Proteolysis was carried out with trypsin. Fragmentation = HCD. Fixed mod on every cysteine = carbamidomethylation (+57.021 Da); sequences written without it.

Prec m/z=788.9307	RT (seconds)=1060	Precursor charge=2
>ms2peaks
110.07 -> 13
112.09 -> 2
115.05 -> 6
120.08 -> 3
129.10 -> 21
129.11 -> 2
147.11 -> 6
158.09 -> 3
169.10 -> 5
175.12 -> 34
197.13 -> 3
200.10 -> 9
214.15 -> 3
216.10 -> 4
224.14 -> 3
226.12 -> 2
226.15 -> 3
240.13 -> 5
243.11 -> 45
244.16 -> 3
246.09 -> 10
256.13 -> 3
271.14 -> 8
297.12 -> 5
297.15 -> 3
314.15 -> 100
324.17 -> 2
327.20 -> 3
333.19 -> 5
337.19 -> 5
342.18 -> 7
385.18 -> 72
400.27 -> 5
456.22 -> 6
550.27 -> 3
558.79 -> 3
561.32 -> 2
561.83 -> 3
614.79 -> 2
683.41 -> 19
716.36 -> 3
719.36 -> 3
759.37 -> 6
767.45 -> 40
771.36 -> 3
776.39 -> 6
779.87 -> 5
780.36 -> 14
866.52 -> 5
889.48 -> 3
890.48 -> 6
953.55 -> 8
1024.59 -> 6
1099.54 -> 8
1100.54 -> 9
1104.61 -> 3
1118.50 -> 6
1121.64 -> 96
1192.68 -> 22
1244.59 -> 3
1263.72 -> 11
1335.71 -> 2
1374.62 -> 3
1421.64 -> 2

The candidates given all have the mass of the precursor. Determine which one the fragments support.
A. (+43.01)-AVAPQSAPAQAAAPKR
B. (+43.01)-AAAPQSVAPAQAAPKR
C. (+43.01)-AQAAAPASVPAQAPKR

(C)

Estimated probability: 99%
Peaks accounted for: imm. R-NH3 = 112.09 | b(1) = 115.05 | imm. R = 129.11 | y(1)-NH3 = 158.09 | internal AP = 169.10 | y(1) = 175.12 | internal VP = 197.13 | internal QA = 200.10 | internal PK = 226.15 | internal AAP = 240.13 | b(2) = 243.11 | internal PAS = 256.13 | internal QAA = 271.14 | b(3)-NH3 = 297.12 | internal PAQ = 297.15 | b(3) = 314.15 | internal QAAA = 342.18 | b(4) = 385.18 | y(3) = 400.27 | b(5) = 456.22 | y(11)^2+ = 561.32 | y(7) = 767.45 | y(8) = 866.52 | y(9) = 953.55 | y(10) = 1024.59 | y(11)-NH3 = 1104.61 | y(11) = 1121.64 | y(12) = 1192.68 | y(13) = 1263.72